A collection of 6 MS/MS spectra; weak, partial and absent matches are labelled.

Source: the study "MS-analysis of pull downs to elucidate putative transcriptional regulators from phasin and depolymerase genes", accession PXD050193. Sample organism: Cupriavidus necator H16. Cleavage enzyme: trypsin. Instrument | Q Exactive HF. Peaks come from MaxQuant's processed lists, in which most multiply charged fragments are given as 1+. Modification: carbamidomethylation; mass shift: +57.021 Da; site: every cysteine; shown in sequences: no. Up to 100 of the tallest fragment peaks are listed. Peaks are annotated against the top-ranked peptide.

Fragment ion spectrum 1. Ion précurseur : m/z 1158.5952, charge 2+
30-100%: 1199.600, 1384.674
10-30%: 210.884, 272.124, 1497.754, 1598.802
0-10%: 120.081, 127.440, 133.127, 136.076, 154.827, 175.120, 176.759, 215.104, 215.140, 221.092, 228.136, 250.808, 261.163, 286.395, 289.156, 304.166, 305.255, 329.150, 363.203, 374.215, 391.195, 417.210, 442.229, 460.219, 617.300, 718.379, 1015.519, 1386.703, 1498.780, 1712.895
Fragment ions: y1 (175.120), y3 (374.215), y6 (617.300), y10 (1015.519), y12 (1199.600), y14 (1384.674), y15 (1497.754), y16 (1598.802), b2 (215.104), b3 (272.124), b5 (442.229), b7 (718.379), internal-LT (215.140), internal-GY (221.092), internal-GLG (228.136), internal-GLGY (391.195), imm(Y) (136.076)
Interpretation: DVGLGYLTLGQPSPTLSGGEAQR [confident]
Mass error: +0.0 ppm
Explained intensity: 73%
Bonds covered: 11 of 22
Protein match: UvrABC system protein A (uvrA2, Q0K0W6)
Order taken from the database: D1-V2, L4-G5, Y6-L7, G10-Q11, P12-S13, P14-S17, G18-E20, A21-Q22

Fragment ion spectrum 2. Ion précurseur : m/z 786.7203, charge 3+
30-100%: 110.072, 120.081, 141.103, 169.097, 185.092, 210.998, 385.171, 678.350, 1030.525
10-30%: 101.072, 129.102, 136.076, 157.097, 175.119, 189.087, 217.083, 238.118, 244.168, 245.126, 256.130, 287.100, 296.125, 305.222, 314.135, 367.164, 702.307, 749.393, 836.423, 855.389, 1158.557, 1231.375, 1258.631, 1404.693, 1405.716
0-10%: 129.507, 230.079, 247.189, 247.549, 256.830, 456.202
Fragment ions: y1 (175.119), y6 (678.350), y7 (749.393), y8 (836.423), y10 (1030.525), y11 (1158.557), y13 (1404.693), b2 (169.097), b3 (256.130), b4 (385.171), b5 (456.202), b10 (855.389), y2-NH3 (245.126), b3-H2O (238.118), b4-H2O (367.164), a2 (141.103), internal-GV-CO (129.102), internal-GV (157.097), internal-PS (185.092), internal-SE-CO (189.087), internal-SE (217.083), internal-GGD (230.079), internal-GGGD (287.100), internal-PSE-H2O (296.125), internal-PSE (314.135), imm(Q) (101.072), imm(H) (110.072), imm(F) (120.081), imm(Y) (136.076)
Interpretation: APSEAGGGDLVFVQGHSAPGVYSR [confident]
Mass error: -0.4 ppm
Explained intensity: 83%
Bonds covered: 12 of 23
Protein match: Pyruvate dehydrogenase E1 component (pdhA, Q59097)
Order taken from the database: A1-P2, G6-L10, F12-V13, G15-H16, P19-S23

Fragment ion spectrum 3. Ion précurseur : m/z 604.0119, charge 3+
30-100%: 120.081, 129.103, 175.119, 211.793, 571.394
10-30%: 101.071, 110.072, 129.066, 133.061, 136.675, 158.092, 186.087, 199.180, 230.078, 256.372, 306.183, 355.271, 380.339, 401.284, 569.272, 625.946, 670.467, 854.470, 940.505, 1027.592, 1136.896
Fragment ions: y1 (175.119), y3 (401.284), y5 (571.394), y6 (670.467), y10 (1027.592), b3 (355.271), b8 (854.470), y1-NH3 (158.092), imm(Q) (101.071)
Interpretation: KLLDQGQAGDNVGLLLR [probable]
Mass error: +1.7 ppm
Explained intensity: 43%
Bonds covered: 7 of 16
Protein match: Elongation factor Tu (tuf1, Q0K5Z9)
Order taken from the database: K1-L3, D4-Q7, G9-N11, G13-L14

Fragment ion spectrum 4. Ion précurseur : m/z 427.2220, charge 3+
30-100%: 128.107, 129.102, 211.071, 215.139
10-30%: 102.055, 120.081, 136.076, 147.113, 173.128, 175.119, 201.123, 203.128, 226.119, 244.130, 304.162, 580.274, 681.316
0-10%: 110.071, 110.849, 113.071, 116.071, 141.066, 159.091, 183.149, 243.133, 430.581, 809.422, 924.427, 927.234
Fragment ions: y1 (175.119), y2 (304.162), y4 (580.274), y5 (681.316), y6 (809.422), y7 (924.427), b2 (243.133), a2 (215.139), imm(E) (102.055), imm(F) (120.081)
Interpretation: LELDKTFEER [confident]
Mass error: -1.1 ppm
Explained intensity: 32%
Bonds covered: 7 of 9
Protein match: Membrane protease subunits, stomatin/prohibitin homologs (H16_A2036, Q0KA35)
Order taken from the database: L1-E2, F7-E8

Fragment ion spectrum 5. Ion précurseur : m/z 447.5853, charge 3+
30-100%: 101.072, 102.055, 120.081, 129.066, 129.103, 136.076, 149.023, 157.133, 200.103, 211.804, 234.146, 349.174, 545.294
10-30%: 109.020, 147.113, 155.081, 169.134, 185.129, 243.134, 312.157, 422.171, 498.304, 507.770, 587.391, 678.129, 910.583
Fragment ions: y1 (147.113), y2 (234.146), y3 (349.174), y5 (545.294), b2 (129.066), b3 (200.103), y1-H2O (129.103), a2 (101.072), internal-PVD (312.157), imm(E) (102.055)
Interpretation: GAALVAALEPVDSK [probable]
Mass error: -0.5 ppm
Explained intensity: 45%
Bonds covered: 6 of 13
Protein match: DUF5666 domain-containing protein (H16_A0496, Q0KEC5)
Order taken from the database: G1-A2, L4-E9, P10-V11

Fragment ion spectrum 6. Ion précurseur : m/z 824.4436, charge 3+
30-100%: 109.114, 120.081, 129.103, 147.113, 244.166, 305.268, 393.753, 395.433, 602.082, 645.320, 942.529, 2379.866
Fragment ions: y1 (147.113), y2 (244.166), y6 (645.320), y9 (942.529), y1-H2O (129.103)
Interpretation: GKIIGIDLGTTNSCVAILEGNTPK [possible]